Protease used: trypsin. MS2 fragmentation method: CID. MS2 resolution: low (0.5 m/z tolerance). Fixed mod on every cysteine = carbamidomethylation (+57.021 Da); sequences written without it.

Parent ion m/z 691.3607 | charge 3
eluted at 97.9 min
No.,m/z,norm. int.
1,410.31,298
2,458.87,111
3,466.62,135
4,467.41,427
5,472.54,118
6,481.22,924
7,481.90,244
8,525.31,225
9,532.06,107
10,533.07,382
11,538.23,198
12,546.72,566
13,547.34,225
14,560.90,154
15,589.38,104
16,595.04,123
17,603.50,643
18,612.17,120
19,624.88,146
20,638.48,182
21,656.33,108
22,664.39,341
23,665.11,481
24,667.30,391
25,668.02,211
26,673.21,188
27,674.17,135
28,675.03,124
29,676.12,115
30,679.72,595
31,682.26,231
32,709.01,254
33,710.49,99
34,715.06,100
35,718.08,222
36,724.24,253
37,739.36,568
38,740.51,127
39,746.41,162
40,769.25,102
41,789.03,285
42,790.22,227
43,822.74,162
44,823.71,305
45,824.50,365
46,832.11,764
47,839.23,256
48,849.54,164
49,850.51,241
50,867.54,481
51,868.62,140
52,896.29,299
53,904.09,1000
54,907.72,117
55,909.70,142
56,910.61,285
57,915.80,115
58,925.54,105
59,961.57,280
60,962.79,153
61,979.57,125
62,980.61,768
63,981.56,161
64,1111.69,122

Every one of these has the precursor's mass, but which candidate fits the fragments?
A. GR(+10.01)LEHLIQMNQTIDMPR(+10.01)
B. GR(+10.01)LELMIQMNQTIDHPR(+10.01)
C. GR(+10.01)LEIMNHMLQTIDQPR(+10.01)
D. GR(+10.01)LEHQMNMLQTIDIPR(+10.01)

Result: C, GR(+10.01)LEIMNHMLQTIDQPR(+10.01). Compare the matched b and y ions: 4 for A, 8 for B, 20 for C and 7 for D.

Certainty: confident, 99%
Matched peaks: 410.31 (y(3)); 525.31 (y(4)); 638.48 (y(5)); 739.36 (y(6)); 867.54 (y(7)); 980.61 (y(8)); 1111.69 (y(9)); 624.88 (y(10)(2+)); 710.49 (b(6)); 824.50 (b(7)); 961.57 (b(8)); 481.22 (b(8)(2+)); 546.72 (b(9)(2+)); 603.50 (b(10)(2+)); 667.30 (b(11)(2+)); 718.08 (b(12)(2+)); 832.11 (b(14)(2+)); 896.29 (b(15)(2+)); 849.54 (y(7)-18); 850.51 (y(7)-17); 740.51 (y(6) isotope); 981.56 (y(8) isotope)